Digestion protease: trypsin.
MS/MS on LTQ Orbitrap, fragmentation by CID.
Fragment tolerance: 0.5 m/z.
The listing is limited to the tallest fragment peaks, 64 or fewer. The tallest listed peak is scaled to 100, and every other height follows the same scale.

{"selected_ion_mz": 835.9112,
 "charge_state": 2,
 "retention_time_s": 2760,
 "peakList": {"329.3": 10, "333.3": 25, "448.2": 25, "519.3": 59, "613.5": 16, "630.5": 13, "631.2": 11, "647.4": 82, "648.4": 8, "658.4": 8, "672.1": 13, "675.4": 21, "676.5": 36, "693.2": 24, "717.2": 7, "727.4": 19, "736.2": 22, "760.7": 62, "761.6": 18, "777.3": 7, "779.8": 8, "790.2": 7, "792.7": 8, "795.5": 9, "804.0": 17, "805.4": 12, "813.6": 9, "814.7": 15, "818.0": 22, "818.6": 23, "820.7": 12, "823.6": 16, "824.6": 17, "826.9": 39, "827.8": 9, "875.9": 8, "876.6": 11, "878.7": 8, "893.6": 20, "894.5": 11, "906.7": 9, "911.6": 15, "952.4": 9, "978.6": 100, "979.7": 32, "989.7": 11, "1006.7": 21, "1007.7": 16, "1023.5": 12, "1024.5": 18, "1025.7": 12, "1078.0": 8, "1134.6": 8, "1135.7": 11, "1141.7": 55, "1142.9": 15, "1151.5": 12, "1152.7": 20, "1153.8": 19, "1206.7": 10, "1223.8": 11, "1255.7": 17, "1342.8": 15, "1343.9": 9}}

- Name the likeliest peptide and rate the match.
  SLGASNYFALQADTGR
Confidence in the match: high
Could also be: none in contention

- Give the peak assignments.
  329.3: b4
333.3: y3
448.2: y4
519.3: y5
647.4: y6
648.4: y6 isotope
672.1: y12²⁺
675.4: b7-H2O
676.5: b7-NH3
693.2: b7
736.2: y14²⁺
760.7: y7
761.6: y7 isotope
792.7: y15²⁺
813.6: y8-H2O
826.9: precursor-H2O²⁺
893.6: b9-H2O
894.5: b9-H2O isotope
911.6: b9
978.6: y9
979.7: y9 isotope
1006.7: b10-H2O
1007.7: b10-H2O isotope
1024.5: b10
1025.7: b10 isotope
1134.6: b11-H2O
1135.7: b11-NH3
1141.7: y10
1142.9: y10 isotope
1152.7: b11
1153.8: b11 isotope
1206.7: b12-NH3
1223.8: b12
1255.7: y11
1342.8: y12
1343.9: y12 isotope

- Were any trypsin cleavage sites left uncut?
  Zero.